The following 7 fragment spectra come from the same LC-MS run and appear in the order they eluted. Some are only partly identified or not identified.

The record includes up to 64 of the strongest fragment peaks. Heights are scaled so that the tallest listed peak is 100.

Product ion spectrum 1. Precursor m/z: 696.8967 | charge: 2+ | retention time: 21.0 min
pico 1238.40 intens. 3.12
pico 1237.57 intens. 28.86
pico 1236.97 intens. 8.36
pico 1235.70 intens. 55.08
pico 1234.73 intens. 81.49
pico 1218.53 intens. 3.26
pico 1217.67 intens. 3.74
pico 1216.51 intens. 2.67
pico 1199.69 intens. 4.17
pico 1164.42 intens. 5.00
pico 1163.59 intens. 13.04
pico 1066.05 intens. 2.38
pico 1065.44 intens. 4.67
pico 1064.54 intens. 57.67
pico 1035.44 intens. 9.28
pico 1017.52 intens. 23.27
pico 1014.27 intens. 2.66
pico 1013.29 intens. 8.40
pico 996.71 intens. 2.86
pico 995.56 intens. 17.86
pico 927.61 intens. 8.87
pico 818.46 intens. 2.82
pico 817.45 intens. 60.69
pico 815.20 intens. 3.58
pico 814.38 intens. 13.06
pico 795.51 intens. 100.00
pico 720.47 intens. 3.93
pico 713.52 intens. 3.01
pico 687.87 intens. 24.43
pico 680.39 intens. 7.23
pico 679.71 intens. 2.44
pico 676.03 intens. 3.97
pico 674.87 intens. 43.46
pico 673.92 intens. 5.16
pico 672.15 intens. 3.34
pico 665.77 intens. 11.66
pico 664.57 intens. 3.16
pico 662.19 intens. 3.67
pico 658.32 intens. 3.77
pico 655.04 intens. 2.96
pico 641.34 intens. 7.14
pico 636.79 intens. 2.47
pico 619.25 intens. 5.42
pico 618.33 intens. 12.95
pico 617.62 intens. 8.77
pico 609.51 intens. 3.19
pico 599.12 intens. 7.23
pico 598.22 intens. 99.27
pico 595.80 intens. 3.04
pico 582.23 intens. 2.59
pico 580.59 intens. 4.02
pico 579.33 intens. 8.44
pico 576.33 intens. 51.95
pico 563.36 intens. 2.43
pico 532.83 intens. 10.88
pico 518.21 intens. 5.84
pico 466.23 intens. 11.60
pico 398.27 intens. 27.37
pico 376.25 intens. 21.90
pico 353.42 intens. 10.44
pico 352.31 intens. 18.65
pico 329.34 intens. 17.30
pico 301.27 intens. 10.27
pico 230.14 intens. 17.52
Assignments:
- y1 +K[+229.1629], 376.25
- y3 +AE[+21.9819], 598.22
- y5 +TD, 814.38
- y6 +L, 927.61
- y7 +H, 1064.54
- y7++, 532.83
- b1 +[+229.1629]-V, 329.34
- b2 +H, 466.23
- b3 +L, 579.33
- b4 +T, 680.39
- b5 +D, 795.51
- b5++, 398.27
- b7 +AE[+21.9819], 1017.52
- a1, 301.27
- prec-H2O++, 687.87
- y3 isotope, 599.12
- y5 isotope, 815.20
- y7 isotope, 1065.44
Hits:
  [+229.1629]-VHLTDAEK[+229.1629] with a sodium ion in place of a proton (+21.982 Da); the site is not settled, probability 90%

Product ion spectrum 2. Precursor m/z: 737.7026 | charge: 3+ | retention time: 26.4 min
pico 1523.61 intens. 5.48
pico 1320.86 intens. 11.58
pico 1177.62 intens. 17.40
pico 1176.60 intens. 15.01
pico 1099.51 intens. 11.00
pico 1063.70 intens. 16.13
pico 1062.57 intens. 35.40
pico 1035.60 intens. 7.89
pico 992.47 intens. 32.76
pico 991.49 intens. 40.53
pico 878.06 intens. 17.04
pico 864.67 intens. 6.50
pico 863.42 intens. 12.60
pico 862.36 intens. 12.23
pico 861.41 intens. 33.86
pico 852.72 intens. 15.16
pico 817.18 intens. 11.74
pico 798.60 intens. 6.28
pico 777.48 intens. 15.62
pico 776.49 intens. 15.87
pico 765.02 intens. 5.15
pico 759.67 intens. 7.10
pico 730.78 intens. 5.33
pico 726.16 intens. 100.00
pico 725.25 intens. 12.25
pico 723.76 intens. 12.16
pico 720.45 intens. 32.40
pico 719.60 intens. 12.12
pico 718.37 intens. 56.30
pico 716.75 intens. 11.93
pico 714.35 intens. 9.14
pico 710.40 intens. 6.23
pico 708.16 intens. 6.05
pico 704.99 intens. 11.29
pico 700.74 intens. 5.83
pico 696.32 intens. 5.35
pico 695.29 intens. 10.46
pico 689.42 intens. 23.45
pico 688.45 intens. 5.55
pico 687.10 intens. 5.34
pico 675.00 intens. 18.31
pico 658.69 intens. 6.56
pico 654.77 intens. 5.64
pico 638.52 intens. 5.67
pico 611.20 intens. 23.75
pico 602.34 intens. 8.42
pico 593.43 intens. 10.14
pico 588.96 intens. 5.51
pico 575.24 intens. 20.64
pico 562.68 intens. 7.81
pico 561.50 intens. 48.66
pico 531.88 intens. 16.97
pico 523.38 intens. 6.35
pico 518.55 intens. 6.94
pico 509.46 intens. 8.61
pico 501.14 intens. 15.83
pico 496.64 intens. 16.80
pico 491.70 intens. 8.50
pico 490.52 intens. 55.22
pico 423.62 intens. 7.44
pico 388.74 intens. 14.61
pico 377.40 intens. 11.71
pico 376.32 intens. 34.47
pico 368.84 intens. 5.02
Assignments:
- y1 +K[+229.1629], 376.32
- y2 +N, 490.52
- y3 +A, 561.50
- y4 +Q, 689.42
- y5 +S, 776.49
- y5++, 388.74
- y8 +N[+0.9840]GS, 1035.60
- y8++, 518.55
- y9++ +N, 575.24
- y10++ +A, 611.20
- y12++ +DI, 725.25
- y13++ +F, 798.60
- b6, 991.49
- b7 +A, 1062.57
- b7++, 531.88
- b8 +N, 1176.60
- b8++, 588.96
- b10++ +N[+0.9840]G, 675.00
- b11++ +S, 718.37
- b14++ +SQA, 861.41
- y8-H2O++, 509.46
- b13-H2O++, 817.18
- b14-H2O++, 852.72
- y6 or y14++, 863.42
- y1 isotope, 377.40
- y2 isotope, 491.70
- y3 isotope, 562.68
- b6 isotope, 992.47
- b7 isotope, 1063.70
Hits:
  [+229.1629]-QEEFDIANN[+0.9840]GSSQANK[+229.1629], probability 90%
Modified residues: a TMT 6/10/11-plex tag on the N-terminus, deamidation on N9 and a TMT 6/10/11-plex tag on K16
Share of listed intensity explained: 59%

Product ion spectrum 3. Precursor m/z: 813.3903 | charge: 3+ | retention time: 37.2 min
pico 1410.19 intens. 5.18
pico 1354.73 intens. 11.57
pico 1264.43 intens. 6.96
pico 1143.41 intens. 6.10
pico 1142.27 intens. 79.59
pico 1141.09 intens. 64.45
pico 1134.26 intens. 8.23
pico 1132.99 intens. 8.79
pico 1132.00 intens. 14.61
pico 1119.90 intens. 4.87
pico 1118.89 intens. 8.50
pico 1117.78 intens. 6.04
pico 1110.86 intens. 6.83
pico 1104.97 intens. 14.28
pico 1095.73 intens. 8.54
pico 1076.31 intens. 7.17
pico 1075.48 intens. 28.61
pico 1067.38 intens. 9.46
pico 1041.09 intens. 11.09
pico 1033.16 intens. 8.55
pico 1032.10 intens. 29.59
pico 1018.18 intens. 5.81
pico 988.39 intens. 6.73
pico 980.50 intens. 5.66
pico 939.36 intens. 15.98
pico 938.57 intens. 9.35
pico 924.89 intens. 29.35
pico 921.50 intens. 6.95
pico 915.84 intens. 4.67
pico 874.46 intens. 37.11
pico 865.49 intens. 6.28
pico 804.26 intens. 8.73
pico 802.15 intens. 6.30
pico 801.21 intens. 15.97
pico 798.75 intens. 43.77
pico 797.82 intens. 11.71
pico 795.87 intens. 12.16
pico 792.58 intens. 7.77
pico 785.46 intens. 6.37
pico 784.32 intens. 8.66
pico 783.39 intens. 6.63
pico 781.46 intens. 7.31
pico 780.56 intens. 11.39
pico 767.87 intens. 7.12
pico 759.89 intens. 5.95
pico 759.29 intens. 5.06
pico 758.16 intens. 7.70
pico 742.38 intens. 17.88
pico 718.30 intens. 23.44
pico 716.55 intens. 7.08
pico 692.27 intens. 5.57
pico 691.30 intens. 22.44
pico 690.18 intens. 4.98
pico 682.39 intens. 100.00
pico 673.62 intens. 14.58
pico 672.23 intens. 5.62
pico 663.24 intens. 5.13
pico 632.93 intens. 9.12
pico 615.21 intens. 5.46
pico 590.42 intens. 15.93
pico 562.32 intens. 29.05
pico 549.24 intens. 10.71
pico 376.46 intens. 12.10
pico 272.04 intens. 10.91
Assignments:
- y3 +GEK[+229.1629], 562.32
- y9, 1264.43
- y9++, 632.93
- y10++ +V, 682.39
- y15++, 924.89
- b4, 590.42
- b9, 1075.48
- b14++, 798.75
- b16++ +E[+21.9819]E, 939.36
- b18++ +GE, 1032.10
- y16-H2O++, 980.50
- b5 or y4, 691.30
- y14++ or b15++, 874.46
- b9 isotope, 1076.31
Hits:
  [+229.1629]-GSSETPATDVFSSTEEGEK[+229.1629] and a sodium ion in place of a proton (+21.982 Da), position not fixed by the fragments, probability 90%

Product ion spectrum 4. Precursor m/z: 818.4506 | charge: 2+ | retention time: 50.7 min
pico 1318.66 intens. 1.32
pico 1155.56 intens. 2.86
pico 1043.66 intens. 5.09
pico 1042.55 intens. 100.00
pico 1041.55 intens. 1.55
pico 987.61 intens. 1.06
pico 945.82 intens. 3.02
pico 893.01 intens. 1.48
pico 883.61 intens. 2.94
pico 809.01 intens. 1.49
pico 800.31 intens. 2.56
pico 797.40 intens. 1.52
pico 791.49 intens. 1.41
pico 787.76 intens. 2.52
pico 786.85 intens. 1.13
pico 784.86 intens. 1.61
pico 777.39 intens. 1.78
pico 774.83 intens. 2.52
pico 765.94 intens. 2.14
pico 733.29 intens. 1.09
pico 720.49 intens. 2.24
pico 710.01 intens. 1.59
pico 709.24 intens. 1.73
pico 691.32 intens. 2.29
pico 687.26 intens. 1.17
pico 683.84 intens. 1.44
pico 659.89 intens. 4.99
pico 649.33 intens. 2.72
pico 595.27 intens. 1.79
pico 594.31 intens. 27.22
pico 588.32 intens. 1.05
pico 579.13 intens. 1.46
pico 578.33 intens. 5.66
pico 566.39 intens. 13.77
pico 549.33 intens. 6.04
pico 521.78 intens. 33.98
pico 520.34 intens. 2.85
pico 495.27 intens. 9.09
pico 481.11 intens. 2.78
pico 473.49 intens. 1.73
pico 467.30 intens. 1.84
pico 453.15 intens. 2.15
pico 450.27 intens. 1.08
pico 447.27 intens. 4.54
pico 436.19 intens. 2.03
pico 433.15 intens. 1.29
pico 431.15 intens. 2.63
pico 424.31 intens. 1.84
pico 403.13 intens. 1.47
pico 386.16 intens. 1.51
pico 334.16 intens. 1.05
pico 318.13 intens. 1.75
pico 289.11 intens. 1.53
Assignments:
- y3 +SGK[+229.1629], 520.34
- y4 +E, 649.33
- y5 +A, 720.49
- y8 +PPQ, 1042.55
- y8++, 521.78
- y9 +L, 1155.56
- y9++, 578.33
- y10++ +Y, 659.89
- b4, 481.11
- b5 +L, 594.31
- b6 +P, 691.32
- a4, 453.15
- a5, 566.39
- b5 isotope, 595.27
- y8 isotope, 1043.66
Hits:
  FAVYLPPQAESGK[+229.1629], probability 99%
Modified residues: a TMT 6/10/11-plex tag on K13
Share of listed intensity explained: 73%

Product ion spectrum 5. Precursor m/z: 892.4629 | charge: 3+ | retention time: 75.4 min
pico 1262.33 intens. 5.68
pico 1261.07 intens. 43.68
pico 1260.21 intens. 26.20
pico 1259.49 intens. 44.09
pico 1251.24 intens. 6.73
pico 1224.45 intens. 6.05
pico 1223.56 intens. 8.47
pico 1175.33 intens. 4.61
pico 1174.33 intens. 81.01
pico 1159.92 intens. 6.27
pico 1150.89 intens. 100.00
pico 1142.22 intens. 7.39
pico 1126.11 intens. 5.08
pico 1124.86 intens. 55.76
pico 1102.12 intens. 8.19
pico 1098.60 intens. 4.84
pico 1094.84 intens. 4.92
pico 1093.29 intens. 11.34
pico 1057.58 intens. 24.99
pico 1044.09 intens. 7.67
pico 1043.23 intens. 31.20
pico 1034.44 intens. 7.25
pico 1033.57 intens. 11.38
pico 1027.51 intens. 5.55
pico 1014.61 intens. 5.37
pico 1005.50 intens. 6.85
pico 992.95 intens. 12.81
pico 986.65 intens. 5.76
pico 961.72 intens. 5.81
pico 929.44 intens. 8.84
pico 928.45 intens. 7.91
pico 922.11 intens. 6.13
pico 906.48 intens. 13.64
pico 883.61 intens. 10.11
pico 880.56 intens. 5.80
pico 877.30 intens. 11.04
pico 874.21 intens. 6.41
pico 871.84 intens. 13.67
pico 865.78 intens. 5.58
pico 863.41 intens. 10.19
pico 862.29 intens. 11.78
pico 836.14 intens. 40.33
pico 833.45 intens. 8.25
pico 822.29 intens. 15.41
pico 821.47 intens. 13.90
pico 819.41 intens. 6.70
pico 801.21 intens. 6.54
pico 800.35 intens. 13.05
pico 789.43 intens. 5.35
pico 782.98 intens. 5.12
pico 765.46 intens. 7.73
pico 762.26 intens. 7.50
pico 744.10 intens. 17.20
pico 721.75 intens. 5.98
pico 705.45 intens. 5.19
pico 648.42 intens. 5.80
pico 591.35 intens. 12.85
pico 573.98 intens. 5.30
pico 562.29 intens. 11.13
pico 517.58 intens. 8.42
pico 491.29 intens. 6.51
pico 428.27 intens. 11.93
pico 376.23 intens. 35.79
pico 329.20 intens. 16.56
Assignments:
- y1 +K[+229.1629], 376.23
- y2 +D, 491.29
- y3 +A, 562.29
- y6 +SQE[+21.9819], 928.45
- y7 +V, 1027.51
- y8 +A, 1098.60
- y11++ +C[+57.0215]AL, 721.75
- y12++ +S, 765.46
- y13++ +I, 822.29
- y15++ +AE, 922.11
- y18++ +GGA, 1014.61
- y19++ +G, 1043.23
- y20++ +Y, 1124.86
- y21++ +V, 1174.33
- b1 +[+229.1629]-V, 329.20
- b2 +V, 428.27
- b3 +Y, 591.35
- b4 +G, 648.42
- b5 +G, 705.45
- b6 +G, 762.26
- b7 +A, 833.45
- b9 +AE, 1033.57
- b14++, 789.43
- b19++, 1057.58
- b20++ +A, 1093.29
- b21++ +D, 1150.89
- b9 isotope, 1034.44
Hits:
  [+229.1629]-VVYGGGAAEISC[+57.0215]ALAVSQEADK[+229.1629] with a sodium ion in place of a proton (+21.982 Da) (unlocalised), probability 90%

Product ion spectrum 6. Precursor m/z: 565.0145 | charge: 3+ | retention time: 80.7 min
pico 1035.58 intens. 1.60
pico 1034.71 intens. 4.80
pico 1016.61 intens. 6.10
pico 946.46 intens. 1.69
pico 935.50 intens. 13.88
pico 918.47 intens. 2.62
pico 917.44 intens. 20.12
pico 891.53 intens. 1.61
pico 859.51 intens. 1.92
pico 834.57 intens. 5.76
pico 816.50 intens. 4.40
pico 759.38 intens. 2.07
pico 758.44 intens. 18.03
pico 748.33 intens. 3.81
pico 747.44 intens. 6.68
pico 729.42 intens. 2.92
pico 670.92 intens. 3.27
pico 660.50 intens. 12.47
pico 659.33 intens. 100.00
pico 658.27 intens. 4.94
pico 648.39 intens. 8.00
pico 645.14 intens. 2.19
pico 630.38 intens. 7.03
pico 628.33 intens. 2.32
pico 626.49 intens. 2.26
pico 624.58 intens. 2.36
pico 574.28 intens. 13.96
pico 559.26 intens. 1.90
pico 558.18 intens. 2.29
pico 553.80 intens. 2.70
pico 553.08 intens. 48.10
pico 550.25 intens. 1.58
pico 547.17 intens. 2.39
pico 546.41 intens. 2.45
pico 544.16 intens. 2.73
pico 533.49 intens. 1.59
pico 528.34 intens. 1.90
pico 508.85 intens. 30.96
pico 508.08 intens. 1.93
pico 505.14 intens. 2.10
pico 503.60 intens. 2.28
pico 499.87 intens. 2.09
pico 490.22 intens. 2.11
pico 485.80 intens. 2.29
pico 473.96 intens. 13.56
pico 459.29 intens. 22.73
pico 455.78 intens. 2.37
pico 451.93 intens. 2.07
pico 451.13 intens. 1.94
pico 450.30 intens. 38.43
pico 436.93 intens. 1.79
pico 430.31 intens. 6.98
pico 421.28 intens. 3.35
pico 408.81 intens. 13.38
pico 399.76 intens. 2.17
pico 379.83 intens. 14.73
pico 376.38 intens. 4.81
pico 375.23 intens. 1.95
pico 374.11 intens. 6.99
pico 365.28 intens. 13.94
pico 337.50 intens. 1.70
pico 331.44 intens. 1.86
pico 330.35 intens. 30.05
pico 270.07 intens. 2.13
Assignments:
- y1 +K[+229.1629], 376.38
- y3 +TS[-18.0106], 546.41
- y4++ +L, 330.35
- y5 +V, 758.44
- y5++, 379.83
- y6 +T, 859.51
- y6++, 430.31
- y7++ +S, 473.96
- b2 +[+229.1629]-FL, 490.22
- b4 +AS, 648.39
- b5 +V, 747.44
- b6 +S, 834.57
- b7 +T, 935.50
- b8 +V, 1034.71
- b9++ +L, 574.28
- b4-H2O, 630.38
- b5-H2O, 729.42
- b6-H2O, 816.50
- b6-H2O++, 408.81
- b7-H2O, 917.44
- b7-H2O++, 459.29
- b8-H2O, 1016.61
- b8-H2O++, 508.85
- y4 or b11++, 659.33
- b5 isotope, 748.33
- y5 isotope, 759.38
- b7-H2O isotope, 918.47
- b8 isotope, 1035.58
Hits:
  [+229.1629]-FLASVSTVLTS[-18.0106]K[+229.1629], probability 35%
  [+229.1629]-FIASVSTVLTS[-18.0106]K[+229.1629], probability 35%
  [+229.1629]-FLASVSTVLT[-18.0106]SK[+229.1629], probability 20%

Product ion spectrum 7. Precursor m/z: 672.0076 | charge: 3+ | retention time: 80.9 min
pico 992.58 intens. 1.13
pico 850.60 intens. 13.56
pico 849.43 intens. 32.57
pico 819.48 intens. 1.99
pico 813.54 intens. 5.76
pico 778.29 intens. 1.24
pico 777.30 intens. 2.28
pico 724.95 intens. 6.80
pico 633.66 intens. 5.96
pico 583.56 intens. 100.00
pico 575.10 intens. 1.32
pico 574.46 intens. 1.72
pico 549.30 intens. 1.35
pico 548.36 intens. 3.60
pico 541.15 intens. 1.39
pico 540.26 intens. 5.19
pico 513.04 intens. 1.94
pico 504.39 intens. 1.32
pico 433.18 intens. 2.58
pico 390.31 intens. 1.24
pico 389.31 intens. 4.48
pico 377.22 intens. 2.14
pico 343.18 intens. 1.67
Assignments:
- y3 +ITR, 389.31
- y10++, 583.56
- b1 +[+229.1629]-F, 377.22
- b2 +Y, 540.26
- b5 +PPD, 849.43
- b12++, 813.54
- y3 isotope, 390.31
- b2 isotope, 541.15
- b5 isotope, 850.60
Hits:
  [+229.1629]-FYPPDPAQLTEDITR with a sodium ion in place of a proton (+21.982 Da) (unlocalised), probability 40%

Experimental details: Organisms in this study: Homo sapiens and Mus musculus. Experimental condition: material: sorted blood reticulocytes; method: TMT multiplexed, SPS-MS3 with FAIMS; fraction: BPRP fraction 05. The digest was prepared with trypsin. Fragmentation by CID. Fragment masses are of low resolution, good to about 0.5 m/z.